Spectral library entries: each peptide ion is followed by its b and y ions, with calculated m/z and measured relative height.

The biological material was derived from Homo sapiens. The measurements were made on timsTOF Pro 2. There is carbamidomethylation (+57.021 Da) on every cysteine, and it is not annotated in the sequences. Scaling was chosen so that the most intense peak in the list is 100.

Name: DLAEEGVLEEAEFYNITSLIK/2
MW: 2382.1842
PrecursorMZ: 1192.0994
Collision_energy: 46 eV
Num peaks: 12
460.313 100 y4
561.361 85 y5
714.330 46 b7
788.488 65 y7
951.551 58 y8
956.457 24 b9
1085.500 75 b10
1098.619 85 y9
1156.537 64 b11
1227.662 42 y10
1427.742 14 y12
1595.711 62 b14

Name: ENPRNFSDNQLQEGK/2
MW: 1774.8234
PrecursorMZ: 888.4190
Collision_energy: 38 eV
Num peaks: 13
461.235 68 y4
574.320 86 y5
611.290 56 b5
702.378 74 y6
758.358 79 b6
816.421 100 y7
931.448 56 y8
960.417 41 b8
1018.480 16 y9
1202.518 43 b10
1279.591 22 y11
1315.603 42 b11
1443.661 31 b12

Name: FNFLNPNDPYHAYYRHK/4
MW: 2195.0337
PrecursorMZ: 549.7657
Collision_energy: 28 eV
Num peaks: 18
262.119 26 b2
409.187 39 b3
487.751 44 y7²⁺
522.271 17 b4
569.283 20 y8²⁺
603.336 11 y4
617.809 49 y9²⁺
636.314 22 b5
675.323 24 y10²⁺
732.344 18 y11²⁺
766.399 17 y5
780.871 100 y12²⁺
837.437 19 y6
837.892 13 y13²⁺
847.410 25 b7
894.434 21 y14²⁺
974.495 12 y7
1234.612 13 y9

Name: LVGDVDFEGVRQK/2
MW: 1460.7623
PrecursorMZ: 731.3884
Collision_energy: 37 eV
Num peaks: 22
213.160 10 b2
270.181 22 b3
275.171 32 y2
385.208 55 b4
431.272 25 y3
484.277 38 b5
530.341 40 y4
587.362 77 y5
599.304 24 b6
716.405 100 y6
746.372 23 b7
863.473 78 y7
875.415 14 b8
932.436 33 b9
978.500 57 y8
1031.504 15 b10
1077.569 31 y9
1187.605 24 b11
1192.596 21 y10
1249.617 82 y11
1315.664 6 b12
1348.686 11 y12

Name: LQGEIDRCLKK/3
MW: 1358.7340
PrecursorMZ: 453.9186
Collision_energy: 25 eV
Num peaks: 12
299.171 32 b3
410.229 19 y6²⁺
466.771 43 y7²⁺
486.732 33 b8²⁺
531.292 36 y8²⁺
548.323 22 y4
559.803 100 y9²⁺
623.832 42 y10²⁺
704.424 27 y5
819.451 22 y6
932.535 19 y7
972.457 23 b8

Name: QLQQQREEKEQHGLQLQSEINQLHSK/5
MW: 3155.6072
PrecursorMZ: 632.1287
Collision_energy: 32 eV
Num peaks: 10
371.204 80 y3
484.288 79 y4
612.346 53 y5
726.389 21 y6
839.473 100 y7
968.516 89 y8
987.511 90 b16²⁺
1055.548 23 y9
1168.607 28 b9
1183.607 25 y10

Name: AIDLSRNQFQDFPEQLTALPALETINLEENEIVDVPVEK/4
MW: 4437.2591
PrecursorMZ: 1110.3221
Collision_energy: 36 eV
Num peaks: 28
276.155 48 y2
472.277 100 y4
571.345 65 y5
587.304 36 b10²⁺
686.372 56 y6
718.352 24 b12²⁺
785.440 71 y7
895.429 32 b15²⁺
898.524 41 y8
951.971 51 b16²⁺
985.502 27 y17²⁺
1002.495 35 b17²⁺
1027.567 15 y9
1038.013 25 b18²⁺
1094.555 38 b19²⁺
1126.089 60 y20²⁺
1141.610 4 y10
1173.601 9 b10
1182.631 26 y21²⁺
1268.673 32 y23²⁺
1270.652 17 y11
1325.215 36 y24²⁺
1350.187 41 b24²⁺
1399.695 5 y12
1406.729 26 b25²⁺
1502.292 30 y27²⁺
1520.293 26 b27²⁺
1584.814 25 b28²⁺

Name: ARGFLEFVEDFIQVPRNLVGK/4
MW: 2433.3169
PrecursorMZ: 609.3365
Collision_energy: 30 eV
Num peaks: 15
432.235 15 b4
505.809 90 y9²⁺
545.319 65 b5
562.351 69 y10²⁺
635.885 100 y11²⁺
674.362 64 b6
686.431 78 y6
693.399 66 y12²⁺
757.920 59 y13²⁺
783.484 38 y7
807.454 65 y14²⁺
821.430 83 b7
882.552 76 y8
920.499 29 b8
1049.542 17 b9

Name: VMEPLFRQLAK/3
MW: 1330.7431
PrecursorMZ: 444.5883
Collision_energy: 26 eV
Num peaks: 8
486.803 81 y8²⁺
551.324 100 y9²⁺
615.394 76 y5
616.845 68 y10²⁺
762.462 75 y6
875.546 72 y7
972.599 63 y8
1101.641 16 y9